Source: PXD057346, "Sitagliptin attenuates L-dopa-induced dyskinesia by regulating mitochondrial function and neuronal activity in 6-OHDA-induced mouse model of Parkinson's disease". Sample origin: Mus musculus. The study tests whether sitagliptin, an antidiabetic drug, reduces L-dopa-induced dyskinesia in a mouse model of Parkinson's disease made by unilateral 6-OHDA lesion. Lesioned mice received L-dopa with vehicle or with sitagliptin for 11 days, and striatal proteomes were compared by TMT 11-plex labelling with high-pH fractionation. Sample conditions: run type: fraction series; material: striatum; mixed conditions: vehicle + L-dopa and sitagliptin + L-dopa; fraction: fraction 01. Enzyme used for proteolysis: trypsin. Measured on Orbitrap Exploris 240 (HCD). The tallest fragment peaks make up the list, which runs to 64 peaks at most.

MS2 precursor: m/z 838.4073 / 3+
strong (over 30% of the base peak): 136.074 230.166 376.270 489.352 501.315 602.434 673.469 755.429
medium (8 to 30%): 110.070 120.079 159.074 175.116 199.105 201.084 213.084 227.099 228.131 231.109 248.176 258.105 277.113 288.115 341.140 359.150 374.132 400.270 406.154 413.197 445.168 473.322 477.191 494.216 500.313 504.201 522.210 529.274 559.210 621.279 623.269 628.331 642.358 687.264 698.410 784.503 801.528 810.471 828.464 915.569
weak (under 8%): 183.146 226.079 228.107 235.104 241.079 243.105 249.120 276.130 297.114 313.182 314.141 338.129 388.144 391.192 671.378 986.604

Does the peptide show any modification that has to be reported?
Affirmative: oxidation on M13 and a TMT 6/10/11-plex tag on K20.

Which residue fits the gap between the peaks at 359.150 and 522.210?
A difference of 163.060 is observed; it matches tyrosine (Y), residue mass 163.063.

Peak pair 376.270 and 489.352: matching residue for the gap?
It works out to 113.082, which fits leucine or isoleucine (L/I) (residue mass 113.084).

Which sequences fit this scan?
TGEAYVQFEEPEM[Oxidation]ANQALLK[TMT6plex] - firm

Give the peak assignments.
376.270 = y1 +K[TMT6plex], 489.352 = y2 +L, 602.434 = y3 +L, 673.469 = y4 +A, 801.528 = y5 +Q, 915.569 = y6 +N, 986.604 = y7 +A, 159.074 = b2 +TG, 288.115 = b3 +E, 359.150 = b4 +A, 522.210 = b5 +Y, 621.279 = b6 +V, 784.503 = y5-NH3, 341.140 = b4-H2O, 504.201 = b5-H2O, 494.216 = a5, 199.105 = int EP-CO, 201.084 = int EA, 227.099 = int EP, 228.131 = int VQ, 235.104 = int AY, 243.105 = int NQ, 249.120 = int FE-CO, 258.105 = int GEA, 276.130 = int QF, 277.113 = int FE, 313.182 = int QAL, 314.141 = int ANQ, 374.132 = int PEM[Oxidation], 388.144 = int FEE-H2O, 391.192 = int YVQ, 406.154 = int FEE, 445.168 = int PEM[Oxidation]A, 559.210 = int PEM[Oxidation]AN, 687.264 = int PEM[Oxidation]ANQ, 120.079 = immonium F, 136.074 = immonium Y, 230.166 = cleaved tag

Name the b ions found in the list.
b2, b3, b4, b5 and b6.

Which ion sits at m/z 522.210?
The signal at m/z 522.210 is annotated b5: the first 5 residues (TGEAY), charge 1+.

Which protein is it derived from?
G-rich sequence factor 1 (Grsf1, Q8C5Q4), residues 289 to 308.

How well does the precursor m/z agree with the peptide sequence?
The expected m/z is 838.4192, making the error -14.2 ppm.